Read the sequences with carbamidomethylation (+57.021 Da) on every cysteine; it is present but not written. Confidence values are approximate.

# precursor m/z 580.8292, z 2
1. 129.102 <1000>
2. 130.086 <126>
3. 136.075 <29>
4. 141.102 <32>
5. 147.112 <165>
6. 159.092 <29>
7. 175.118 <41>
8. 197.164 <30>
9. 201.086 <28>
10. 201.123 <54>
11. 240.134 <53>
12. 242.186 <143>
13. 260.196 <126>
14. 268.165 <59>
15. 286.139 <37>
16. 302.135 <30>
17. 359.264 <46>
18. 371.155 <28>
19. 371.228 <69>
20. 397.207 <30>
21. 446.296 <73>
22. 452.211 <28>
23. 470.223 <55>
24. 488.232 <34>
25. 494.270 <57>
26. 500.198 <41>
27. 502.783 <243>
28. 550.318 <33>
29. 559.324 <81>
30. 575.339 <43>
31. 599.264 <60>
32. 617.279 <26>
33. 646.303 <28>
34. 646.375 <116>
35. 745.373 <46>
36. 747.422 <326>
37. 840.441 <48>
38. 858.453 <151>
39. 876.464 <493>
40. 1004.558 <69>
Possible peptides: {"[Carbamyl]-LKETAESVLK": "99%"}
Mods: carbamylation on the N-terminus; Theoretical neutral mass: 1159.6449 Da; Error: -0.9 ppm; Explained intensity: 79%; Cleavages seen: 9 of 9; Organism: Homo sapiens; Observed mass: 1159.644 Da
Annotated peaks: 129.10 [a1], 876.46 [y8], 747.42 [y7], 502.78 [y9^2], 147.11 [y1], 858.45 [y8-H2O], 242.19 [y2-H2O], 130.09 [y1-NH3], 260.20 [y2], 646.38 [y6], 446.30 [y4], 1004.56 [y9], 268.17 [b2-NH3], 494.27 [y9-NH3^2], 359.26 [y3], 575.34 [y5], 397.21 [b3-NH3], 302.14 [int ETA], 201.09 [int AE]

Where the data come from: The sample derives from Homo sapiens. Conditions of this sample: clinical group: histologically normal; time: fetal; material: testis; extract: basic reversed-phase peptide fractionation; method: basic reversed-phase fractionation, LTQ Orbitrap Elite; fraction: 04. Digested with trypsin. Ions fragmented via HCD.